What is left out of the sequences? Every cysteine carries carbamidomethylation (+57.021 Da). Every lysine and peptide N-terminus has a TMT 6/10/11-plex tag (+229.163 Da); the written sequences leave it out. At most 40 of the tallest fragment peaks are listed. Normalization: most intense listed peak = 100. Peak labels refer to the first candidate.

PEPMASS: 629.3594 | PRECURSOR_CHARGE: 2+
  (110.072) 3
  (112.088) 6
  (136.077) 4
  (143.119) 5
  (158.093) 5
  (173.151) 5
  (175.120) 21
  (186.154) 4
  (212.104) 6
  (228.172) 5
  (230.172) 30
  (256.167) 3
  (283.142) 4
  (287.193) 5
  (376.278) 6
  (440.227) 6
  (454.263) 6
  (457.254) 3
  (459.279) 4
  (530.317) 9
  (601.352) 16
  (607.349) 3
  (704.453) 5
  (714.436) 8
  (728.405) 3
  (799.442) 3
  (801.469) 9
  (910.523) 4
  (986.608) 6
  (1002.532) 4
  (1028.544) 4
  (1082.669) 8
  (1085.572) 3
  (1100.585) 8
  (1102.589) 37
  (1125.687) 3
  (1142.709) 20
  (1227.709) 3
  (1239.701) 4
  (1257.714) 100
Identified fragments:
1257.714  precursor
230.172  whole tag
175.120  y1
601.352  b5
801.469  b7
530.317  b4
714.436  b6
440.227  y4-NH3
112.088  Imm-R-NH3
287.193  b1
158.093  y1-NH3
283.142  internal-PNA
459.279  b3
728.405  y7
256.167  internal-AAL
799.442  y8
457.254  y4
Putative IDs:
1. GATAALSPNAR - firm
Molecular formula: C50[13C]4H93N16[15N]O17
Cleavages seen: 7 of 10
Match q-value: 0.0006
Source protein: DUF1254 domain-containing protein (H16_B0525, Q0K3V2)
Organism: Cupriavidus necator
Neutral mass: 1256.704 Da

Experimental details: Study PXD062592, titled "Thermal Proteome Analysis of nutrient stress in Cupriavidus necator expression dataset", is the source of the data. The biological source of the sample is Cupriavidus necator H16. Recorded for this sample: strain: H16; material: cells. Proteins were cut into peptides with trypsin. Run on Q Exactive. Multiply charged fragments may be listed at their singly charged m/z, since the data were charge-deconvoluted.